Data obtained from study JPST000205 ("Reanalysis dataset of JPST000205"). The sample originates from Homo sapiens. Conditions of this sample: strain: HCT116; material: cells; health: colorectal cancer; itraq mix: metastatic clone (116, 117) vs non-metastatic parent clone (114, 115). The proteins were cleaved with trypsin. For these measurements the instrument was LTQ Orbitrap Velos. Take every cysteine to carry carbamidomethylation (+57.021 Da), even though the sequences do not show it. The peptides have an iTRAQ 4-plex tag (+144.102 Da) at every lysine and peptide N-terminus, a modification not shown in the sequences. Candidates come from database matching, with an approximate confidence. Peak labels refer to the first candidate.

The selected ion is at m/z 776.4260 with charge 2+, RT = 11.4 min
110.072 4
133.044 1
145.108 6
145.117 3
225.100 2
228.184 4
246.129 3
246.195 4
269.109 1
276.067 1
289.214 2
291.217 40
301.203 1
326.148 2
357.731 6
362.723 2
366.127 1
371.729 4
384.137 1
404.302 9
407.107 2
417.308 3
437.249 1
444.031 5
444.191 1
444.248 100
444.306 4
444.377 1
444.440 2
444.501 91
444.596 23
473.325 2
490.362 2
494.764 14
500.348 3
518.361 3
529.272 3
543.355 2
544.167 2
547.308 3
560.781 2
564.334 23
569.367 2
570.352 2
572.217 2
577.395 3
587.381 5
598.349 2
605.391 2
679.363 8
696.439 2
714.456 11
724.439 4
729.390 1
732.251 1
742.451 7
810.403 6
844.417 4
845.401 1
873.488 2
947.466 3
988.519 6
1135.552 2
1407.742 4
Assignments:
291.217 y1+
564.334 y3+
494.764 b6++
714.456 a4+
404.302 y2+
679.363 y4+
742.451 b4+
810.403 y5+
988.519 b6+
587.381 b3-H2O+
371.729 b4++
724.439 b4-H2O+
110.072 imm. H
417.308 b1+
547.308 y3-NH3+
500.348 b2-H2O+
947.466 y6+
577.395 a3+
518.361 b2+
605.391 b3+
873.488 b5+
326.148 internal TSH
1135.552 y8+
490.362 a2+
407.107 internal MDC
362.723 b4-H2O++
544.167 internal HMDC
384.137 internal HMD
437.249 b5++
133.044 imm. C(cam)
Putative IDs: {"KTSHMDCIK": 0.99}
Modifications: only the fixed ones
Chemical formula: C57[13C]9H114N17[15N]3O18S2
Theoretical neutral mass: 1550.8274 Da
Mass error: +6.4 ppm
Share of listed intensity explained: 38%
Backbone bonds with an ion: 8 of 8
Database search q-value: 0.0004
Species: Bos taurus